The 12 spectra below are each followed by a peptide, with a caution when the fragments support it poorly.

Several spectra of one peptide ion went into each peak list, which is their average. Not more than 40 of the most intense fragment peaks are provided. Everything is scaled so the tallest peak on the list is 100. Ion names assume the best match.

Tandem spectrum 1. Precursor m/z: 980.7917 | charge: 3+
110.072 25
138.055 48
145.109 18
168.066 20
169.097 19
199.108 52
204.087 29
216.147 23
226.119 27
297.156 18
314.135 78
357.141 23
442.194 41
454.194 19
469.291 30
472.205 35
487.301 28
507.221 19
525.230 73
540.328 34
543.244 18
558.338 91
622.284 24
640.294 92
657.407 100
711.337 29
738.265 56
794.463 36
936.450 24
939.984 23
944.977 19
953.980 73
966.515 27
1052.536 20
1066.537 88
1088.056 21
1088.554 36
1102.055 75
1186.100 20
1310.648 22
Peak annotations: 738.27 -> y7, 216.15 -> b1, 487.30 -> b4, 558.34 -> b5, 657.41 -> b6, 794.46 -> b7, 966.52 -> b9, 1310.65 -> b13, 953.98 -> b19++, 1066.54 -> b21++, 1102.06 -> b22++, 1186.10 -> b24++, 199.11 -> y2-H3PO4, 314.14 -> y3-H3PO4, 472.21 -> y5-H3PO4, 543.24 -> y6-H3PO4, 640.29 -> y7-H3PO4, 711.34 -> y8-H3PO4, 936.45 -> y10-H3PO4, 469.29 -> b4-H2O, 540.33 -> b5-H2O, 944.98 -> b19-H2O++, 169.10 -> int AP, 226.12 -> int QP, 297.16 -> int PQA, 442.19 -> int PAGTD, 110.07 -> H immonium, 145.11 -> intact tag
Proposed peptide: [iTRAQ4plex]-ALGTAVHGDTAGDRPGASQPQAPAGTDT[Phospho]P (98%)
Theoretical neutral mass: 2939.3532 Da
Protein: FYVE, RhoGEF and PH domain-containing protein 3 (Fgd3, O88842)

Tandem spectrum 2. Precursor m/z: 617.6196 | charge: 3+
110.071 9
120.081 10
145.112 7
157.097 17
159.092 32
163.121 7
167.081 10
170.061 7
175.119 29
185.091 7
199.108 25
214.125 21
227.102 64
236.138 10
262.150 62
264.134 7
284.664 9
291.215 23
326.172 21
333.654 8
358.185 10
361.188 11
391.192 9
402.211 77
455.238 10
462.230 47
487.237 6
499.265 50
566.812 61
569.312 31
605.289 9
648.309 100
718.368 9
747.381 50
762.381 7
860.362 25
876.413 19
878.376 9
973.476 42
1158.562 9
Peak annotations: 175.12 -> y1, 262.15 -> y2, 391.19 -> y3, 462.23 -> y4, 648.31 -> y5, 747.38 -> y6, 876.41 -> y7, 973.48 -> y8, 487.24 -> y8++, 878.38 -> b7, 402.21 -> b3-H3PO4, 499.27 -> b4-H3PO4, 860.36 -> b7-H2O, 157.10 -> int PS-CO, 167.08 -> int PS-H2O, 185.09 -> int PS, 199.11 -> int PE-CO, 227.10 -> int PE, 326.17 -> int PEV, 605.29 -> int PPPSPE, 159.09 -> W immonium, 145.11 -> intact tag
Proposed peptide: [iTRAQ4plex]-STS[Phospho]PPPSPEVWAESR (75%) or [iTRAQ4plex]-S[Phospho]TSPPPSPEVWAESR (15%) or [iTRAQ4plex]-ST[Phospho]SPPPSPEVWAESR (10%)
Protein: Dematin (Dmtn, Q9WV69)

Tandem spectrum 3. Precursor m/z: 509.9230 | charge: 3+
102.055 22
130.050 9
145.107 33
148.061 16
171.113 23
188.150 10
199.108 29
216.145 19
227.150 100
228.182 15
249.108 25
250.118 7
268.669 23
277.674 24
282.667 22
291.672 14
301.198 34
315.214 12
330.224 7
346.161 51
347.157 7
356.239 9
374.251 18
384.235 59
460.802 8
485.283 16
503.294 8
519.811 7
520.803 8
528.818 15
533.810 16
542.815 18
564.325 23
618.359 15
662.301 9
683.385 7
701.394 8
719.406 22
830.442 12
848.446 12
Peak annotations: 148.06 -> y1, 249.11 -> y2, 346.16 -> y3, 618.36 -> y4, 719.41 -> y5, 848.45 -> y6, 216.15 -> b1, 315.21 -> b2, 130.05 -> y1-H2O, 701.39 -> y5-H2O, 830.44 -> y6-H2O, 384.24 -> b3-H3PO4, 662.30 -> b5-H2O, 542.82 -> b8-H3PO4++, 188.15 -> a1, 485.28 -> int ETK[iTRAQ4plex]-H2O, 503.29 -> int ETK[iTRAQ4plex], 102.06 -> E immonium, 145.11 -> intact tag
Proposed peptide: [iTRAQ4plex]-AVS[Phospho]PTETK[iTRAQ4plex]PTE (99%)
Theoretical neutral mass: 1526.7473 Da
Protein: Titin (Ttn, A2ASS6)

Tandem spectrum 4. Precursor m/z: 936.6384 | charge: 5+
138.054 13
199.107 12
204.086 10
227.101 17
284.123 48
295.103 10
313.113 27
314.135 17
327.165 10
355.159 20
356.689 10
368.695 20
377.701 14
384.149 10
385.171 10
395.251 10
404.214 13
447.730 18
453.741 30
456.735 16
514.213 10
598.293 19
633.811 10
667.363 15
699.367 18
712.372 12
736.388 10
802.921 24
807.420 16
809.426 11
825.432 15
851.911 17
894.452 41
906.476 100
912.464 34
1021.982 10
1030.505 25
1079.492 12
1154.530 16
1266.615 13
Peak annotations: 712.37 -> y8, 356.69 -> y8++, 809.43 -> y9, 906.48 -> y10, 453.74 -> y10++, 851.91 -> y17++, 1079.49 -> y21++, 395.25 -> b2, 667.36 -> b5, 377.70 -> b6++, 825.43 -> b7, 912.46 -> b8, 456.74 -> b8++, 598.29 -> b11++, 1266.62 -> b12, 633.81 -> b12++, 802.92 -> y17-H3PO4++, 1030.51 -> y21-H3PO4++, 736.39 -> b6-H2O, 368.70 -> b6-H2O++, 807.42 -> b7-H2O, 404.21 -> b7-H2O++, 894.45 -> b8-H2O, 447.73 -> b8-H2O++, 199.11 -> int PT, 227.10 -> int PE, 284.12 -> int PEG, 314.14 -> int SPE, 327.17 -> int GAPT, 355.16 -> int PEGA, 385.17 -> int ASPE, 514.21 -> int PTDAE
Proposed peptide: [iTRAQ4plex]-IHSANSASPEGAPTDAENGISGNVTPDQDPARGPHT[Phospho]PPPPGAAGSR (90%)
Theoretical neutral mass: 4678.1556 Da
Protein: Protein Noxp20 (Fam114a1, Q9D281)

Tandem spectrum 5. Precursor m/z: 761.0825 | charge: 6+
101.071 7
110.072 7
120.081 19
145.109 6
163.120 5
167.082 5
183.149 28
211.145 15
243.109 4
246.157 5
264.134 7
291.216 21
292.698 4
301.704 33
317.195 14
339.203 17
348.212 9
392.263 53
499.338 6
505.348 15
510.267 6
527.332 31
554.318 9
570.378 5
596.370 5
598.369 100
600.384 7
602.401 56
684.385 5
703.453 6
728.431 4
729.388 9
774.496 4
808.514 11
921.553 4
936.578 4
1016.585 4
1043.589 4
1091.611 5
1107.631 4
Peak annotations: 291.22 -> y1, 392.26 -> y2, 505.35 -> y3, 602.40 -> y4, 301.70 -> y4++, 703.45 -> y5, 921.55 -> y7, 1091.61 -> y18++, 246.16 -> b1, 317.20 -> b2, 527.33 -> b4, 598.37 -> b5, 808.51 -> b7, 1107.63 -> b10, 292.70 -> y4-H2O++, 499.34 -> a4, 570.38 -> a5, 183.15 -> int PL-CO, 211.15 -> int PL, 243.11 -> int QN, 339.20 -> int PLQ, 510.27 -> int PLQNG, 101.07 -> Q immonium, 110.07 -> H immonium, 120.08 -> F immonium, 145.11 -> intact tag
Proposed peptide: [iTRAQ4plex]-TAPLAPLQNGPSLASK[iTRAQ4plex]PSS[Phospho]PPPPQQFVVQHSLFATPITK[iTRAQ4plex] (50%) or [iTRAQ4plex]-TAPLAPLQNGPS[Phospho]LASK[iTRAQ4plex]PSSPPPPQQFVVQHSLFATPITK[iTRAQ4plex] (10%) or [iTRAQ4plex]-TAPLAPLQNGPSLASK[iTRAQ4plex]PS[Phospho]SPPPPQQFVVQHSLFATPITK[iTRAQ4plex] (10%) or [iTRAQ4plex]-TAPLAPLQNGPSLAS[Phospho]K[iTRAQ4plex]PSSPPPPQQFVVQHSLFATPITK[iTRAQ4plex] (10%) or another sequence or form (20%)
Protein: Myocardin-related transcription factor B (Mrtfb, P59759)

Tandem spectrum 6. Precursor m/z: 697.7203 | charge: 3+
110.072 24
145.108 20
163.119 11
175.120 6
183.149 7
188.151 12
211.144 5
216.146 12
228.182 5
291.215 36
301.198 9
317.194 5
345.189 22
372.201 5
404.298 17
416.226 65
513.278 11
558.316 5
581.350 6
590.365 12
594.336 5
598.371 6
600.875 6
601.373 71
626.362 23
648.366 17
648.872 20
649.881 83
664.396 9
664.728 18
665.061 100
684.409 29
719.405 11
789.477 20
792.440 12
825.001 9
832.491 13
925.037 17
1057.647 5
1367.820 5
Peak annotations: 291.22 -> y1, 404.30 -> y2, 590.37 -> y4, 719.41 -> y5, 832.49 -> y6, 601.37 -> y8++, 216.15 -> b1, 345.19 -> b2, 416.23 -> b3, 513.28 -> b4, 626.36 -> b5, 1367.82 -> y10-H3PO4, 684.41 -> y10-H3PO4++, 789.48 -> y12-H3PO4++, 825.00 -> y13-H3PO4++, 792.44 -> b7-H3PO4, 581.35 -> b9-H3PO4++, 188.15 -> a1, 317.19 -> a2, 598.37 -> a5, 665.06 -> parent-H3PO4+++, 183.15 -> int PL-CO, 211.14 -> int PL, 145.11 -> intact tag
Proposed peptide: [iTRAQ4plex]-AEAPLPS[Phospho]PK[iTRAQ4plex]LEGEIK[iTRAQ4plex] (99%)
Theoretical neutral mass: 2090.1390 Da

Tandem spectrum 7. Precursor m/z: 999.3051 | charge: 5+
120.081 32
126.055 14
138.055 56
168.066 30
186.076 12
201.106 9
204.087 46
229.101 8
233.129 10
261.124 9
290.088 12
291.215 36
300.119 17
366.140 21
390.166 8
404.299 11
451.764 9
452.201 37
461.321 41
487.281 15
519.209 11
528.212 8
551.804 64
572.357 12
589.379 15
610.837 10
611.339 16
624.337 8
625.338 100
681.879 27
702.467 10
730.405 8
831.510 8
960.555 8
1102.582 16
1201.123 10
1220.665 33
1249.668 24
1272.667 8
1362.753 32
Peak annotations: 291.22 -> y1, 404.30 -> y2, 461.32 -> y3, 589.38 -> y4, 702.47 -> y5, 831.51 -> y6, 960.56 -> y7, 1220.67 -> y9, 610.84 -> y9++, 451.76 -> b5++, 487.28 -> b6++, 551.80 -> b7++, 1249.67 -> b8, 625.34 -> b8++, 1362.75 -> b9, 681.88 -> b9++, 730.41 -> b10++, 572.36 -> y4-NH3, 233.13 -> int PY-CO, 261.12 -> int PY, 390.17 -> int PYE, 519.21 -> int PYEE, 120.08 -> F immonium
Proposed peptide: [iTRAQ4plex]-K[iTRAQ4plex]ELENAEFIPM[Oxidation]PDS[Phospho]PAPLSAAFSQSEK[iTRAQ4plex]DTLPYEELQGLK[iTRAQ4plex] (50%) or [iTRAQ4plex]-K[iTRAQ4plex]ELENAEFIPM[Oxidation]PDSPAPLS[Phospho]AAFSQSEK[iTRAQ4plex]DTLPYEELQGLK[iTRAQ4plex] (10%) or [iTRAQ4plex]-K[iTRAQ4plex]ELENAEFIPM[Oxidation]PDSPAPLSAAFS[Phospho]QSEK[iTRAQ4plex]DTLPYEELQGLK[iTRAQ4plex] (10%) or [iTRAQ4plex]-K[iTRAQ4plex]ELENAEFIPM[Oxidation]PDSPAPLSAAFSQS[Phospho]EK[iTRAQ4plex]DTLPYEELQGLK[iTRAQ4plex] (10%) or another sequence or form (20%)
Protein: Serine/threonine-protein kinase Nek9 (Nek9, Q8K1R7)

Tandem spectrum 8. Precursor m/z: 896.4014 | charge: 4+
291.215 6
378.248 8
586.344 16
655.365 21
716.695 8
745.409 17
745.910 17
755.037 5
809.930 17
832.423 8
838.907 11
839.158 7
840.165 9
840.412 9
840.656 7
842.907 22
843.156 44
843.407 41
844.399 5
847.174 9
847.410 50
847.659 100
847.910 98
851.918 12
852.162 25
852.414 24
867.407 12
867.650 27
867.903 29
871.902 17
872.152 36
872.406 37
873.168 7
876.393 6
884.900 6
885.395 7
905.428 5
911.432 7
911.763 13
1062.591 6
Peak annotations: 291.22 -> y1, 378.25 -> y2, 1062.59 -> y9, 745.41 -> y13++, 809.93 -> y14++, 716.70 -> y18+++, 755.04 -> y19+++, 586.34 -> b4, 655.37 -> b5-H3PO4, 871.90 -> parent-H3PO4++++, 745.91 -> y13++ iso1, 872.15 -> parent-H3PO4++++ iso1, 872.41 -> parent-H3PO4++++ iso2
Proposed peptide: [iTRAQ4plex]-GLRDS[Phospho]PSS[Phospho]SEDREEDEPSSRPVTSQTASK[iTRAQ4plex] (25%) or [iTRAQ4plex]-GLRDS[Phospho]PS[Phospho]SSEDREEDEPSSRPVTSQTASK[iTRAQ4plex] (25%) or [iTRAQ4plex]-GLRDS[Phospho]PSSS[Phospho]EDREEDEPSSRPVTSQTASK[iTRAQ4plex] (25%) or another sequence or form (25%)

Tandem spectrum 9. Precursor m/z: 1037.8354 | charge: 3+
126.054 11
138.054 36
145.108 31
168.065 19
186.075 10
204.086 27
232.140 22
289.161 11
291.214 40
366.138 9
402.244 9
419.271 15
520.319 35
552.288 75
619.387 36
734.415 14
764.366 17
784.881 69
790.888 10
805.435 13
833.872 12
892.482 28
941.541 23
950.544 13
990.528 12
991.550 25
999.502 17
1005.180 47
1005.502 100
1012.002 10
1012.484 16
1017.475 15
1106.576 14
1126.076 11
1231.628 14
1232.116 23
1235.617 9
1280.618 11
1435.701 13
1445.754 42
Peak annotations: 291.21 -> y1, 419.27 -> y2, 520.32 -> y3, 619.39 -> y4, 734.42 -> y5, 892.48 -> y7, 991.55 -> y8, 1106.58 -> y9, 1235.62 -> y10, 1445.75 -> y12, 232.14 -> b1, 289.16 -> b2, 833.87 -> b13++, 402.24 -> y2-NH3, 552.29 -> b5-H3PO4, 764.37 -> b7-H3PO4, 784.88 -> b13-H3PO4++, 1005.18 -> parent-H3PO4+++, 145.11 -> intact tag, 1005.50 -> parent-H3PO4+++ iso1
Proposed peptide: [iTRAQ4plex]-SGPPS[Phospho]PDVTGC[Carbamidomethyl]K[iTRAQ4plex]DPLEDVSADVTQK[iTRAQ4plex] (99%)
Theoretical neutral mass: 3110.4844 Da
Protein: Zinc finger CCCH-type antiviral protein 1 (Zc3hav1, Q3UPF5)

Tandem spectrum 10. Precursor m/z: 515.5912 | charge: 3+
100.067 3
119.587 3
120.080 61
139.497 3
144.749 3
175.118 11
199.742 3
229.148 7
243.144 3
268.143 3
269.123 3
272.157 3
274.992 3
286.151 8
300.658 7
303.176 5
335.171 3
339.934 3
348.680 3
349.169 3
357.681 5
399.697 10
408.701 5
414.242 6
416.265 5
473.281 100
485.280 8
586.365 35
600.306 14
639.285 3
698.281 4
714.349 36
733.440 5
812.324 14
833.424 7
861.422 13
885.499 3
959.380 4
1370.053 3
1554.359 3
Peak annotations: 175.12 -> y1, 303.18 -> y2, 416.27 -> y3, 473.28 -> y4, 586.37 -> y5, 733.44 -> y6, 698.28 -> b5, 812.32 -> b6, 959.38 -> b7, 286.15 -> y2-NH3, 414.24 -> b3-H3PO4, 485.28 -> b4-H3PO4, 600.31 -> b5-H3PO4, 714.35 -> b6-H3PO4, 861.42 -> b7-H3PO4, 120.08 -> F immonium
Proposed peptide: [iTRAQ4plex]-SLS[Phospho]ADNFIGIQR (60%) or [iTRAQ4plex]-S[Phospho]LSADNFIGIQR (35%)
Protein: Cyclin-Y-like protein 1 (Ccnyl1, D3YUJ3)

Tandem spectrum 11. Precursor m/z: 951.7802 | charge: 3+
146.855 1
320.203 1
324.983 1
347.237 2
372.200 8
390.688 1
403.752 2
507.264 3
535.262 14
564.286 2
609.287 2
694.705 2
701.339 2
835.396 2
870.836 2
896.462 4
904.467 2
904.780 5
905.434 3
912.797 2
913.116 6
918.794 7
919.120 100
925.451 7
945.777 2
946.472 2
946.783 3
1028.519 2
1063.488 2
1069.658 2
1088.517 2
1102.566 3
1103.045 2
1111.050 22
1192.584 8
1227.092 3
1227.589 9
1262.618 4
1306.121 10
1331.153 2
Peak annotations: 507.26 -> y4, 564.29 -> y5, 701.34 -> y6, 896.46 -> y17++, 1111.05 -> y21++, 1192.58 -> y22++, 1262.62 -> y24-H3PO4++, 372.20 -> b3-H3PO4, 535.26 -> b4-H3PO4, 609.29 -> b10-H3PO4++, 1227.09 -> b23-H3PO4++, 919.12 -> parent-H3PO4+++, 945.78 -> parent-H2O+++, 1227.59 -> b23-H3PO4++ iso1
Proposed peptide: [iTRAQ4plex]-SAS[Phospho]YPC[Carbamidomethyl]ATPRPGAPETTALHGGFQR (70%) or [iTRAQ4plex]-S[Phospho]ASYPC[Carbamidomethyl]ATPRPGAPETTALHGGFQR (20%)
Protein: Autophagy-related protein 9A (Atg9a, Q68FE2)

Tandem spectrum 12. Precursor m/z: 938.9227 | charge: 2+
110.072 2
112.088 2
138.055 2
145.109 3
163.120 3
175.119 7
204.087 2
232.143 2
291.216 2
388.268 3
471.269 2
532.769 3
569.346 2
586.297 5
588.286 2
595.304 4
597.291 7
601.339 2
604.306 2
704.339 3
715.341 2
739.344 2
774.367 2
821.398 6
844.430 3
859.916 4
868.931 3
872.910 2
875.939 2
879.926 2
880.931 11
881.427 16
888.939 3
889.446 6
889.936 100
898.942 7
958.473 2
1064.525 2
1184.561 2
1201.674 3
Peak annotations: 175.12 -> y1, 595.30 -> y4, 821.40 -> y6, 1064.53 -> y8, 532.77 -> y8++, 597.29 -> y9++, 704.34 -> y11++, 232.14 -> b1, 588.29 -> y9-H2O++, 774.37 -> y13-H3PO4++, 471.27 -> b4-H3PO4, 586.30 -> b5-H3PO4, 715.34 -> b6-H3PO4, 958.47 -> b8-H3PO4, 1184.56 -> b10-H3PO4, 889.94 -> parent-H3PO4++, 112.09 -> R-NH3 immonium, 145.11 -> intact tag
Proposed peptide: [iTRAQ4plex]-SAS[Phospho]VDESRPEFIC[Carbamidomethyl]R (95%)
Theoretical neutral mass: 1875.8308 Da
Protein: Autophagy-related protein 2 homolog B (Atg2b, Q80XK6)

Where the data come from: This one is from Mus musculus. Fragmentation type: HCD.